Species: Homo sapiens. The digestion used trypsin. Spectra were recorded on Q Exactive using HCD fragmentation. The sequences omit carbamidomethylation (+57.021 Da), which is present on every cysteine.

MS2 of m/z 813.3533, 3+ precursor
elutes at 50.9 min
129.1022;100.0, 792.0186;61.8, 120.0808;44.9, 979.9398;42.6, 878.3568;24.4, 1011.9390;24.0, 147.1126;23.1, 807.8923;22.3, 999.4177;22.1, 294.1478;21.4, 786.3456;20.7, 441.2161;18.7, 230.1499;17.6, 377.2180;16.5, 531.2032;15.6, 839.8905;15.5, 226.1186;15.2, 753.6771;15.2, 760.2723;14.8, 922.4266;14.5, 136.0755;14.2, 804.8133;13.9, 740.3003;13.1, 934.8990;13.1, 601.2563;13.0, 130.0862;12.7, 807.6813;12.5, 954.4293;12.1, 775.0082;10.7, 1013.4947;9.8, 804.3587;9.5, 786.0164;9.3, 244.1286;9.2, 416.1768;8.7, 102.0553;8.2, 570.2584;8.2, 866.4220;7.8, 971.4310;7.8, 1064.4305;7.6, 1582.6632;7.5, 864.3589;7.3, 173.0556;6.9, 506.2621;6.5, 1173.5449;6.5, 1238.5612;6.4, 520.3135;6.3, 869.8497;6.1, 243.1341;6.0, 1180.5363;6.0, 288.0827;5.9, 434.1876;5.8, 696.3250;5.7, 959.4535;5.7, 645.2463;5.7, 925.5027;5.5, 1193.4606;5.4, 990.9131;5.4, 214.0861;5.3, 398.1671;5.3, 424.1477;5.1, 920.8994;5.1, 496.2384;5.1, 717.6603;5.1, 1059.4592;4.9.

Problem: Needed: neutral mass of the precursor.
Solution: Using (m/z − 1.00728) × 3, the mass is 2437.038 Da.

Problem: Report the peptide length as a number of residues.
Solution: Length: 20 residues.

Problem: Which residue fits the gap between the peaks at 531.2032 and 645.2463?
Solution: Delta = 114.0431; match: asparagine (N) (residue mass 114.0429).

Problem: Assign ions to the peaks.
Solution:
immonium E: 102.0553
immonium F: 120.0808
y1-H2O: 129.1022
y1-NH3: 130.0862
immonium Y: 136.0755
y1: 147.1126
b2: 173.0556
y2-CH4SO: 230.1499
int(LE): 243.1341
int(DK): 244.1286
b3: 288.0827
y2: 294.1478
y3-CH4SO: 377.2180
b4-H2O: 398.1671
b4: 416.1768
y3: 441.2161
y4-CH4SO: 506.2621
b5: 531.2032
y4: 570.2584
b11++: 601.2563
b6: 645.2463
y17+++: 717.6603
b13++: 740.3003
b7: 760.2723
y19+++: 775.0082
precursor-CH4SO+++: 792.0186
precursor-NH3+++: 807.6813
y13-CH4SO++: 807.8923
y13++: 839.8905
b15-NH3++: 869.8497
b15++: 878.3568
y15-CH4SO++: 922.4266
b16++: 934.8990
y15++: 954.4293
y7: 959.4535
y16-CH4SO++: 979.9398
b17-NH3++: 990.9131
b17++: 999.4177
y16++: 1011.9390
y9-CH4SO: 1173.5449

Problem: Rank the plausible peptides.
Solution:
#1 DGDKN(+0.98)NDGRIDYDEFLEFM(+15.99)K	98%